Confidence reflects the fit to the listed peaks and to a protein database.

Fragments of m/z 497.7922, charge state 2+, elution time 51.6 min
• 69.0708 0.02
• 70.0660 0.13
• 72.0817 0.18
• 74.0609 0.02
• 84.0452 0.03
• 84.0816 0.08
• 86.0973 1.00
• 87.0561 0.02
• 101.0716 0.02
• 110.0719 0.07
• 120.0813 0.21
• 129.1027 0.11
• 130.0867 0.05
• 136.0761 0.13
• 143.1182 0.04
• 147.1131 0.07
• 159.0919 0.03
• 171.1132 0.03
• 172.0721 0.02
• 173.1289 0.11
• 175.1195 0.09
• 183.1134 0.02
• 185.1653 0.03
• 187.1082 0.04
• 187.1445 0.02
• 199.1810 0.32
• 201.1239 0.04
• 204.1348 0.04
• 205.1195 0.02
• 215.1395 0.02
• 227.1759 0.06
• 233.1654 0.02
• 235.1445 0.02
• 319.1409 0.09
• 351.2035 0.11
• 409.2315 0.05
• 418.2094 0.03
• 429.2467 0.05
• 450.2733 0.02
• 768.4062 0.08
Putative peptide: LIGNFVFGK (confident, 99%)
Mods: none; Elemental formula: C49H75N11O11; Monoisotopic mass: 993.5648 Da; Mass error: +5.1 ppm; Cleavages seen: 5 of 8; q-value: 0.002; Neutral mass: 993.570 Da; Residues whose order the peaks leave open: G3-F5
Matched peaks: 72.0817 imm(V) | 84.0816 imm(K-NH3) | 86.0973 imm(L/I) | 87.0561 imm(N) | 120.0813 imm(F) | 129.1027 y1-H2O | 130.0867 y1-NH3 | 143.1182 internal-IG-CO | 147.1131 y1 | 171.1132 internal-IG | 172.0721 internal-GN | 187.1082 y2-NH3 | 199.1810 a2 | 204.1348 y2 | 227.1759 b2 | 319.1409 internal-GNF | 351.2035 y3 | 418.2094 internal-GNFV | 450.2733 y4 | 768.4062 y7

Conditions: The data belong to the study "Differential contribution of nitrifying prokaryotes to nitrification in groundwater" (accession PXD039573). Sample conditions: material: groundwater filter biomass (0.2 µm); setting: karstic carbonate rock aquifer groundwater; extract: phenol-chloroform protein extract, in-gel tryptic digest. The protease used was trypsin. Peptides were fragmented with HCD and the spectra were recorded on Q Exactive HF.